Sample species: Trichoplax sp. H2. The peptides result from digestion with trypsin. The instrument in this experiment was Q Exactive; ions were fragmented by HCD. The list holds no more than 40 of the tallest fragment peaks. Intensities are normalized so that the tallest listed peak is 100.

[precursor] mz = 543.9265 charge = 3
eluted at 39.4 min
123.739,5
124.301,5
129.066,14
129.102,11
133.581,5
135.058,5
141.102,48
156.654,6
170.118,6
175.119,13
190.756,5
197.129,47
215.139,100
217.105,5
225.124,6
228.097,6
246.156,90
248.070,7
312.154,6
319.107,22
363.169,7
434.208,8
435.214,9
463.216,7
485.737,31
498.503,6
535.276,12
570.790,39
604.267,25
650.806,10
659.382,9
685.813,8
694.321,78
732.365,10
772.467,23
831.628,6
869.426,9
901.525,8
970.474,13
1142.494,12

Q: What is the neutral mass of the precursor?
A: The m/z less the proton mass (1.00728), all multiplied by 3, is 1628.758 Da.

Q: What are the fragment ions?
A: 175.119 y1; 246.156 y2; 604.267 y5; 732.365 y6; 869.426 y7; 435.214 y7(2+); 970.474 y8; 485.737 y8(2+); 535.276 y9(2+); 570.790 y10(2+); 650.806 y11(2+); 434.208 y11(3+); 694.321 y12(2+); 463.216 y12(3+); 685.813 y12-NH3(2+); 225.124 b2-H2O; 312.154 b3-H2O; 215.139 a2; 248.070 internal-SC[Carbamidomethyl]; 319.107 internal-SC[Carbamidomethyl]A

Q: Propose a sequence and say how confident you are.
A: EISC[Carbamidomethyl]AVTHKNEDAR
P(correct): 99%